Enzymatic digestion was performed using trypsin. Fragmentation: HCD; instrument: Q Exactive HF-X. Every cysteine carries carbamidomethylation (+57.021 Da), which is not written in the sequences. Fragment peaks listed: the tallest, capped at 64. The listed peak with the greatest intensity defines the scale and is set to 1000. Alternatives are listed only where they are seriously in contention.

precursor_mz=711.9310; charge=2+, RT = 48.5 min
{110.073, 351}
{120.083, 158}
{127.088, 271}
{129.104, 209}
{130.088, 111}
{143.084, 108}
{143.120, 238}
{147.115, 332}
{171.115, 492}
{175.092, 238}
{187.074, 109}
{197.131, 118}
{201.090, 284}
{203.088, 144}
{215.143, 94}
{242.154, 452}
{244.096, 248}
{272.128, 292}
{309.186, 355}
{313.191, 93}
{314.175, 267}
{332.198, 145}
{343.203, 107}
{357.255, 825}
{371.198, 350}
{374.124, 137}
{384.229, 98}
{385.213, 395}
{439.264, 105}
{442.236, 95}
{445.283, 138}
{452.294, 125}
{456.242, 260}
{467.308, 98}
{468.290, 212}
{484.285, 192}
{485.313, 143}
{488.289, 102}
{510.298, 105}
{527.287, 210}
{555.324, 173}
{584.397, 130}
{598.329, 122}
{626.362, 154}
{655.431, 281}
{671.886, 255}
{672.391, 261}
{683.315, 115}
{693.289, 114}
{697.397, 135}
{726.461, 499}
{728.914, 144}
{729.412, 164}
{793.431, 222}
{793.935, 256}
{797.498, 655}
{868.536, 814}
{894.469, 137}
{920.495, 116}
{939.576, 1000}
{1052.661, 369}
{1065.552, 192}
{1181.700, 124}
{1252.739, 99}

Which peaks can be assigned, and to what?
y(1)-H2O	129.104
y(1)-NH3	130.088
int. AA	143.084
a(2)	143.120
y(1)	147.115
b(2)	171.115
int. AE	201.090
b(3)	242.154
int. AAE	272.128
int. AAAV	313.191
int. AEL	314.175
a(4)	343.203
y(3)	357.255
b(4)	371.198
int. AAEL	385.213
y(4)-H2O	467.308
y(4)-NH3	468.290
b(5)	484.285
y(4)	485.313
b(6)	555.324
b(7)	626.362
b(8)	697.397
y(7)	726.461
y(8)	797.498
y(9)	868.536
y(10)	939.576
y(11)	1052.661
y(12)	1181.700
y(13)	1252.739

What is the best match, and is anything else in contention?
VAAELAAAAAVQPIK, secure, 99%

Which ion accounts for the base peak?
That peak, m/z 939.576, is y(10): the last 10 residues (AAAAAVQPIK), charge 1+.

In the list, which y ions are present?
y1, y3, y4, y7, y8, y9, y10, y11, y12 and y13.